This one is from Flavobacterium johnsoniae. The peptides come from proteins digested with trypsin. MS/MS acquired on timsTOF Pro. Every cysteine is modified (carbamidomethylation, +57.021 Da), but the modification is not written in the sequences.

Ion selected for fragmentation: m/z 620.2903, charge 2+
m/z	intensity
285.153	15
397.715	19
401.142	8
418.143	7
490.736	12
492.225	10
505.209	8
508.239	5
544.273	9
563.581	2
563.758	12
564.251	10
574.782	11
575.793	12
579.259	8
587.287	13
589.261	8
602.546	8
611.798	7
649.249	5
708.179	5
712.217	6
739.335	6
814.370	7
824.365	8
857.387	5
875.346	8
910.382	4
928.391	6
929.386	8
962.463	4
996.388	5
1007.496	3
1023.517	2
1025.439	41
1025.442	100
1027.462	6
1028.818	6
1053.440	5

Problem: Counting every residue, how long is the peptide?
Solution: Its length is 11 residues.

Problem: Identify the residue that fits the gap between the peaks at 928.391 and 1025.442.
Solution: Spacing 97.051 -> proline (P), residue mass 97.053.

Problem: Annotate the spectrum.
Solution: 1025.442 y9 | 563.758 y10^2 | 492.225 y4 | 579.259 y5 | 928.391 y8 | 649.249 int(PDSFSD) | 910.382 y8-H2O

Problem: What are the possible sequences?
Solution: ITPDSFSDETK (secure, 99%)